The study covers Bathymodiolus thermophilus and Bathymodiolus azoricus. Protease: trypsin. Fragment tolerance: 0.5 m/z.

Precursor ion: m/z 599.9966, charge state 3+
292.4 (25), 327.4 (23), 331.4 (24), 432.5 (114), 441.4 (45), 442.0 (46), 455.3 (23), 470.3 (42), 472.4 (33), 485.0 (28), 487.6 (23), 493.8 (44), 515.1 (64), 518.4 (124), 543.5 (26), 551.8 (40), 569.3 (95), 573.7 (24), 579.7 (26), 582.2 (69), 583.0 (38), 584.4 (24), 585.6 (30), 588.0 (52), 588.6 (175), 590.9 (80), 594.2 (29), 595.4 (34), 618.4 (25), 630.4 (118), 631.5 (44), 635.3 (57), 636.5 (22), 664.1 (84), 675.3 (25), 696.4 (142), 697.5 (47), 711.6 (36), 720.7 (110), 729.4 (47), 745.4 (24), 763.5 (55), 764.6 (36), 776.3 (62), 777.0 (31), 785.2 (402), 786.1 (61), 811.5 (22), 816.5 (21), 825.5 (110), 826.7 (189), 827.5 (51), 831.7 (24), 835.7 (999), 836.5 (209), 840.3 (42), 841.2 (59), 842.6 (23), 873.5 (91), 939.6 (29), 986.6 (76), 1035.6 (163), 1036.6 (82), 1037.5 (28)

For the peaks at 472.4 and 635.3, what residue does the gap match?
Gap 162.9: tyrosine (Y), residue mass 163.1.

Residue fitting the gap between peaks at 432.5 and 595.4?
The gap equals 162.9 and corresponds to tyrosine (Y), which has a residue mass of 163.1.

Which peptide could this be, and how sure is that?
{"KTEIYKPLETYTVGR": "firm, 99%"}

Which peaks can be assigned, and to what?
{"432.5": "y4", "595.4": "y5", "696.4": "y6", "825.5": "y7", "1035.6": "y9", "518.4": "y9++", "664.1": "y11++", "720.7": "y12++", "785.2": "y13++", "835.7": "y14++", "472.4": "b4", "635.3": "b5", "763.5": "b6", "826.7": "y14-H2O++", "455.3": "b4-NH3", "842.6": "b7-H2O", "636.5": "b5 M+1", "697.5": "y6 M+1", "1036.6": "y9 M+1"}

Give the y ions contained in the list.
y4, y5, y6, y7, y9, y11, y12, y13 and y14.

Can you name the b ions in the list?
b4, b5 and b6.

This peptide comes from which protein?
AprA (aprA, A8JZM3, Bathymodiolus thermophilus), residues 476 to 490.

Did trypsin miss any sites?
The enzyme failed to cut after K1, giving a count of 1.